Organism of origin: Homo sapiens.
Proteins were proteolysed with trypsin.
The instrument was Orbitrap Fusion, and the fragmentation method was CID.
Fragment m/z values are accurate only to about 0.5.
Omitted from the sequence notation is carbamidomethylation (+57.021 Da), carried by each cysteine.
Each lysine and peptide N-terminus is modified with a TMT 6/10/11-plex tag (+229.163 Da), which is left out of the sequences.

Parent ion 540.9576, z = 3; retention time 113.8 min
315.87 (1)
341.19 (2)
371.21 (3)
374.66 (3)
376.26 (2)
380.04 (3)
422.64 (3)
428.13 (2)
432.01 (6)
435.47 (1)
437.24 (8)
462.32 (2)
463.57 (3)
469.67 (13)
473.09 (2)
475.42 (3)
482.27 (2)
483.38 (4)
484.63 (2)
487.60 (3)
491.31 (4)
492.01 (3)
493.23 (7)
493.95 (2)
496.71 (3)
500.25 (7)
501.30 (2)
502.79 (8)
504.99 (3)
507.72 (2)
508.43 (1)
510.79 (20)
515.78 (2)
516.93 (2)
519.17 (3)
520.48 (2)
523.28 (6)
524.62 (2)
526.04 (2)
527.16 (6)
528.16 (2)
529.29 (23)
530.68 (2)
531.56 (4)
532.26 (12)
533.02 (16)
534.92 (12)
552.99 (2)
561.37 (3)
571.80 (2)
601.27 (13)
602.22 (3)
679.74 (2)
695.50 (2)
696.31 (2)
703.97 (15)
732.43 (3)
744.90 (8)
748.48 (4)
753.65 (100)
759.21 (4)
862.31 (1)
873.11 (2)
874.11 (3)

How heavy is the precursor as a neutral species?
The neutral mass is 1619.851 Da, from (m/z − 1.00728) × 3.

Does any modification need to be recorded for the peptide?
No, none to report.

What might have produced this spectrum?
GVFPENFTERVP, probability 0.99

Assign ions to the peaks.
- 371.21: y3
- 374.66: y6^2
- 482.27: y4-H2O
- 500.25: y4
- 501.30: y4 iso1
- 510.79: b7^2
- 534.92: precursor-H2O^3
- 601.27: y5
- 602.22: y5 iso1
- 703.97: b10^2
- 748.48: y6
- 753.65: b11^2

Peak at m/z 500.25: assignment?
You are looking at y4 at m/z 500.25, which corresponds to the last 4 residues (ERVP), charge 1+.

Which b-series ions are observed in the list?
b7, b10 and b11.